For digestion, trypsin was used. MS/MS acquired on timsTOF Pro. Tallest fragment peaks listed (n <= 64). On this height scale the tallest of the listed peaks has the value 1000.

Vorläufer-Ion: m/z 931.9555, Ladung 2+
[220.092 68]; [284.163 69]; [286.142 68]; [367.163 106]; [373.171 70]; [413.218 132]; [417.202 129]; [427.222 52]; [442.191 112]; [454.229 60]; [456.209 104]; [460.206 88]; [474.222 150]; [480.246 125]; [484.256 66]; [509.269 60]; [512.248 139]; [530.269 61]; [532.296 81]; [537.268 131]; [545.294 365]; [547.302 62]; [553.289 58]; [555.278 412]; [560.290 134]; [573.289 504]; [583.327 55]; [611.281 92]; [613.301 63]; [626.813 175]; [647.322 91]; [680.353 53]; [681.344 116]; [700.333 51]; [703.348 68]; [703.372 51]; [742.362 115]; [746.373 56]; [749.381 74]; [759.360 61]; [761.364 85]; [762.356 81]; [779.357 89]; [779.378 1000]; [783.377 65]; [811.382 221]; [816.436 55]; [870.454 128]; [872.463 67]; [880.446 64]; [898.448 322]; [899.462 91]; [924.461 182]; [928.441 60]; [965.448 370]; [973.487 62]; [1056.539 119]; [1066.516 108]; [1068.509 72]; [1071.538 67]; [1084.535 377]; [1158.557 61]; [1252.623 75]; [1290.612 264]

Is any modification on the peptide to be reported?
No.

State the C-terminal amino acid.
N, asparagine.

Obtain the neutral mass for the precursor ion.
1861.896 Da, the result of (m/z minus 1.00728) times 2.

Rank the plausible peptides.
* TSLDGVPDLWPAMLFSN (almost certain)

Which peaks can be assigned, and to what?
779.38: y7+ | 573.29: b6+ | 555.28: b6-H2O+ | 1084.54: b10+ | 965.45: y8+ | 545.29: a6+ | 898.45: b9+ | 1290.61: y11+ | 474.22: b5+ | 512.25: int PDLW | 560.29: int PAMLF | 417.20: b4+ | 870.45: a9+ | 480.25: y4+ | 1056.54: a10+ | 1066.52: b10-H2O+ | 367.16: y3+ | 456.21: b5-H2O+ | 611.28: y5+ | 647.32: int PAMLFS | 761.36: y7-H2O+ | 762.36: y7-NH3+ | 1252.62: b12+ | 373.17: int SLDG | 284.16: b3-H2O+ | 220.09: y2+ | 286.14: int LDG | 880.45: b9-H2O+